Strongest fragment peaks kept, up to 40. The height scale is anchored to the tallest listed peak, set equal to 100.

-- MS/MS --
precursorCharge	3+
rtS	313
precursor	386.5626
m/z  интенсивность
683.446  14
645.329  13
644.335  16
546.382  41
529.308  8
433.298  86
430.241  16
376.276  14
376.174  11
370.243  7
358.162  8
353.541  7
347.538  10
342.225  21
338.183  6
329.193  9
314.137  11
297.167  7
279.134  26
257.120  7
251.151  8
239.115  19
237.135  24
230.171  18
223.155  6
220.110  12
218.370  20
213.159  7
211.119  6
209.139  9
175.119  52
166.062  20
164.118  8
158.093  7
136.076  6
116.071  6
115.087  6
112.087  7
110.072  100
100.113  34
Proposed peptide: VHTHHLGK(+229.16)
Confidence: 99%
Mods: a TMT 6/10/11-plex tag on K8 | Molecular formula: C49[13C]4H85N16[15N]O12 | Calculated mass: 1156.6668 Da | Cleavages seen: 7 of 7 | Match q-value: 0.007 | Measured neutral mass: 1156.666 Da
Peak assignments:
  110.072 immonium H
  209.139 a2
  211.119 HT-CO internal
  223.155 HL-CO internal
  230.171 intact tag
  237.135 b2
  239.115 HT internal
  251.151 HL internal
  338.183 b3
  342.225 y4 2+
  353.541 y7 3+
  358.162 HTH-H2O internal
  376.174 HTH internal
  376.276 y1
  433.298 y2
  546.382 y3
  683.446 y4

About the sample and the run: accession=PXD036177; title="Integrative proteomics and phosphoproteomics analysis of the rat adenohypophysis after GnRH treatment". organism=Rattus norvegicus. Sample conditions: material: adenohypophysis; multiplexed conditions: negative control and GnRH (gonadorelin) treated. The proteins underwent trypsin digestion. The instrument in this experiment was Q Exactive HF; ions were fragmented by HCD.